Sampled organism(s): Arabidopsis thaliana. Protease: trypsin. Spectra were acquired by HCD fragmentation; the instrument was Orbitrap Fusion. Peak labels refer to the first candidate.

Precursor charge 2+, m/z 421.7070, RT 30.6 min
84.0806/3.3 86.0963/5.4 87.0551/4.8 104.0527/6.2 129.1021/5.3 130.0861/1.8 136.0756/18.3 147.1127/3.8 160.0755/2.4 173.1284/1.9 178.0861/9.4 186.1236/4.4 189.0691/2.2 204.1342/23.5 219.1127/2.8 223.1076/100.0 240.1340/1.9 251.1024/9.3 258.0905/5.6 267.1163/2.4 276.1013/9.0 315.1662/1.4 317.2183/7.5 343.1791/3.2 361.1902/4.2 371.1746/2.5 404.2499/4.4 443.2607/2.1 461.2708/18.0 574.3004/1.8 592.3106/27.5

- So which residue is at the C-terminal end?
  Lysine (K).

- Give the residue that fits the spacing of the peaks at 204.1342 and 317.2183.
  Here the gap is 113.0841, a match for leucine or isoleucine (L/I) with its residue mass of 113.0841.

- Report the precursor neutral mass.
  In daltons, 841.399, from (m/z − 1.00728) × 2.

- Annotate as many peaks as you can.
  K-NH3 immonium 84.08; L/I immonium 86.10; M immonium 104.05; y1-H2O+ 129.10; y1-NH3+ 130.09; Y immonium 136.08; y1+ 147.11; y2-H2O+ 186.12; internal MG 189.07; y2+ 204.13; a2+ 223.11; b2+ 251.10; internal MGS-H2O 258.09; internal MGS 276.10; internal GSIG 315.17; y3+ 317.22; y4+ 404.25; y5-H2O+ 443.26; y5+ 461.27; y6-H2O+ 574.30; y6+ 592.31

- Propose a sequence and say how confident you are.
  SYMGSIGK (99%)

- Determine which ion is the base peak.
  The annotation at m/z 223.1076 is a2+, which stands for the first 2 residues (SY), charge 1+, minus CO.

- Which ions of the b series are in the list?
  b2.

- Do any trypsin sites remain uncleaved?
  No site was missed.